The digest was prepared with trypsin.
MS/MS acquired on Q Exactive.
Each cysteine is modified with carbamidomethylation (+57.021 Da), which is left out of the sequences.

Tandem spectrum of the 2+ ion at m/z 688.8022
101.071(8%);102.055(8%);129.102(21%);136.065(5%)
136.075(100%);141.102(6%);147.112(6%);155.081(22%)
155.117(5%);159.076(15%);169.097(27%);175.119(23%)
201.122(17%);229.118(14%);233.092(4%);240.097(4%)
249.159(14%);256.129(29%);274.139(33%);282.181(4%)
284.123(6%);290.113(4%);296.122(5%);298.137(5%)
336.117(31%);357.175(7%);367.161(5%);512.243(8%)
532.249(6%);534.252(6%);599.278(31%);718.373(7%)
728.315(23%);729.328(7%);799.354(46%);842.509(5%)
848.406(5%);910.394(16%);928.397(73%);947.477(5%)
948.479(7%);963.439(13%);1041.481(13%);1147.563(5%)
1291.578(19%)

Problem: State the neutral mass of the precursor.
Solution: M = (m/z − 1.00728) × 2 = 1375.590 Da.

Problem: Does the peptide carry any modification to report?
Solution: None to report.

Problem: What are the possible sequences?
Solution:
* GDYIEAESSYSR, probability 99%

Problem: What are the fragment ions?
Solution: 136.075 [Y immonium], 928.397 [y8], 799.354 [y7], 599.278 [y5], 336.117 [b3], 175.119 [y1], 728.315 [y6], 910.394 [y8-H2O], 1041.481 [y9], 512.243 [y4], 102.055 [E immonium]

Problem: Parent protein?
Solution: Tetratricopeptide repeat protein 1 (TTC1, A0A1D5QJN7, Macaca mulatta), residues 130 to 141; the same sequence is also encoded elsewhere (other genes: 1).

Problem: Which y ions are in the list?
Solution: y1, y4, y5, y6, y7, y8 and y9.

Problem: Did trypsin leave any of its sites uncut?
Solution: There are none.

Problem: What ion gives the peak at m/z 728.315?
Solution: m/z 728.315: y6, the last 6 residues (ESSYSR), charge 1+.